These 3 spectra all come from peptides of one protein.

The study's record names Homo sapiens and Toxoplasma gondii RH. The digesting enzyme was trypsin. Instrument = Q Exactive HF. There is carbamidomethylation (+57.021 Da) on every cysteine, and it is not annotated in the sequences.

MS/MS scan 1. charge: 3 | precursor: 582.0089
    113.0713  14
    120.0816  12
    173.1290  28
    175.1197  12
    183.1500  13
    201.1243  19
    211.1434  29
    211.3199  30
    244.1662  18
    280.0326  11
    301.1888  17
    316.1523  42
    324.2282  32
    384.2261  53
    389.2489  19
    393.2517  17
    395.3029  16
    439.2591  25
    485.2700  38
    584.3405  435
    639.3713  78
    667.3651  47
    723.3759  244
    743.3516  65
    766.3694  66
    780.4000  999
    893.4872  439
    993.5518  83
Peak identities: y1 at 175.1197, y3 at 389.2489, y7 at 723.3759, y8 at 780.4000, y9 at 893.4872, b2 at 201.1243, b3 at 316.1523, b6 at 639.3713, a2 at 173.1290, internal-IP-28 at 183.1500, internal-IP at 211.1434, internal-IPL at 324.2282, internal-LDIP at 439.2591
Peptide call: SLDIPLLVLGGGGYTIR (confidence 99%)

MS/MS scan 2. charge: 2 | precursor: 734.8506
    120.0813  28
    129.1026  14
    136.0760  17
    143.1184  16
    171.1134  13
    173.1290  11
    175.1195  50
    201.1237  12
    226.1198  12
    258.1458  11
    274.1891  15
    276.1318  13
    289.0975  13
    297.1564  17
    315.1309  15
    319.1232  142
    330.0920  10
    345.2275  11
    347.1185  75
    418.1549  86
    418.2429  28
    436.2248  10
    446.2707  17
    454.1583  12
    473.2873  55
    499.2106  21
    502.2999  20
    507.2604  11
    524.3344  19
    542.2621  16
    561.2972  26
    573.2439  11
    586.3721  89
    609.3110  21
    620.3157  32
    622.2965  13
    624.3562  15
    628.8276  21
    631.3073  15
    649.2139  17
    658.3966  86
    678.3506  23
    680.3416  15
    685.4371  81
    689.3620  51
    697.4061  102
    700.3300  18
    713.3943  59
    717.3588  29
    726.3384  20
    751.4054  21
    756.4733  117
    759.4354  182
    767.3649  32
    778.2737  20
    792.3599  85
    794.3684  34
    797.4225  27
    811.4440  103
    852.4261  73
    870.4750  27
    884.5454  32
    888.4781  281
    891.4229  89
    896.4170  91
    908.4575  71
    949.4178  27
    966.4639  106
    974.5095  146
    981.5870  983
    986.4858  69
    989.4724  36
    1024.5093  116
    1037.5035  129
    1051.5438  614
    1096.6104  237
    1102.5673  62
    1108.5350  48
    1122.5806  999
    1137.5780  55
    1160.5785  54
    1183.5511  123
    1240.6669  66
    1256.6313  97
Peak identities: y1 at 175.1195, y4 at 502.2999, y7 at 759.4354, y8 at 888.4781, y9 at 1051.5438, y10 at 1122.5806, b2 at 347.1185, b3 at 418.1549, y8-18 at 870.4750, a2 at 319.1232, precursor-17(2+) at 726.3384, Imm-Y at 136.0760
Peptide call: CWAYETGVVLDR (confidence 99%)
Looks chimeric with: GLSEDTTEETLKESFDGSVR/3 at m/z 734.01, with b2 at 171.1134, b3 at 258.1458, y2 at 274.1891, y4 at 418.2429, y6 at 680.3416, y7 at 767.3649, y8 at 896.4170, y9 at 1024.5093

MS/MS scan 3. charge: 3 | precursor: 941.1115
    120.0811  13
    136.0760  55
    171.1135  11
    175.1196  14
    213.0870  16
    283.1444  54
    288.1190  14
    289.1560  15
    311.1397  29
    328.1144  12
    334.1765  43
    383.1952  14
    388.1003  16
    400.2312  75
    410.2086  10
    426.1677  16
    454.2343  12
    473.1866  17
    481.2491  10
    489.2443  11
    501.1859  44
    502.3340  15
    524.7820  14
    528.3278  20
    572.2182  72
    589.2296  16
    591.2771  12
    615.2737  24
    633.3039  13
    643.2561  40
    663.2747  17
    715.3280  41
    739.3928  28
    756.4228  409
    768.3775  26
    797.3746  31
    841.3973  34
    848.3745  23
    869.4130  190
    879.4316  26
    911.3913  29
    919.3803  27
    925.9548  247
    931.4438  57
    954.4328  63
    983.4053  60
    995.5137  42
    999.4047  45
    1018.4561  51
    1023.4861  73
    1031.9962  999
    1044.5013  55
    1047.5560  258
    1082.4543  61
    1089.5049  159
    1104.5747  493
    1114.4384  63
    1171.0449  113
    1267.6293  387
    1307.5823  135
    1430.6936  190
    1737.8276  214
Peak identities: y1 at 175.1196, y3 at 400.2312, y4 at 528.3278, y6 at 756.4228, y9 at 1047.5560, y10 at 1104.5747, y11 at 1267.6293, y12 at 1430.6936, y15 at 1737.8276, y15(2+) at 869.4130, y16(2+) at 925.9548, y18(2+) at 1031.9962, y19(2+) at 1089.5049, y20(2+) at 1171.0449, b2 at 171.1135, b3 at 334.1765, b4 at 481.2491, y6-17 at 739.3928, y18-17(2+) at 1023.4861, internal-DP at 213.0870, internal-YF-28 at 283.1444, internal-YF at 311.1397, internal-DPD at 328.1144, internal-PDIG at 383.1952, internal-FYD at 426.1677, internal-YFYD at 589.2296, Imm-F at 120.0811, Imm-Y at 136.0760
Peptide call: VAYFYDPDIGSYYYGPGHPMKPQR (confidence 99%)

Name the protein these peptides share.
Histone deacetylase (BN1205_068190, A0A0F7V6N9, Toxoplasma gondii).

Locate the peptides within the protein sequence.
VAYFYDPDIGSYYYGPGHPMKPQR (10-33), SLDIPLLVLGGGGYTIR (291-307), CWAYETGVVLDR (312-323).

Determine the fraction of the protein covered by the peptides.
They cover 53 of 451 residues (12%).